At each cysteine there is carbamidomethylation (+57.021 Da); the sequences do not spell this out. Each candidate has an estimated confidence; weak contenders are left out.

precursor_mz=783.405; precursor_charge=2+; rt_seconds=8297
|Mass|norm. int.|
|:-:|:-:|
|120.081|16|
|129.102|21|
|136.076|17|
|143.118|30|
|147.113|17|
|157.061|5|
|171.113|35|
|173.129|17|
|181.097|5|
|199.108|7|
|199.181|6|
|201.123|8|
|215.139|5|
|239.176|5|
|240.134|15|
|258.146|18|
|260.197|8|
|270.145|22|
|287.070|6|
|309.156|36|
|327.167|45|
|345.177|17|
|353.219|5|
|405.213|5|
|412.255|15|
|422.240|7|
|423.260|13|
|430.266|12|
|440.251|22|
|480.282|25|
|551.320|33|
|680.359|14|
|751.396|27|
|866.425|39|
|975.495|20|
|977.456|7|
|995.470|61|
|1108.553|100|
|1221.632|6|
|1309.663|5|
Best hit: GLSSILEDAEAGYLK
How sure: very high
Other candidates: none
Modifications: none
Intensity explained: 77%
Fragment matches:
  147.113 y1
  260.197 y2
  423.260 y3
  480.282 y4
  551.320 y5
  680.359 y6
  751.396 y7
  866.425 y8
  995.470 y9
  1108.553 y10
  1221.632 y11
  171.113 b2
  258.146 b3
  345.177 b4
  129.102 y1-H2O
  977.456 y9-H2O
  240.134 b3-H2O
  327.167 b4-H2O
  440.251 b5-H2O
  143.118 a2
  173.129 LS-CO internal
  201.123 LS internal
  405.213 AGYL internal
  136.076 Y immonium

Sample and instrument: Sample from Nautilia sp. PV-1. For digestion, trypsin was used. Spectra from Q Exactive HF.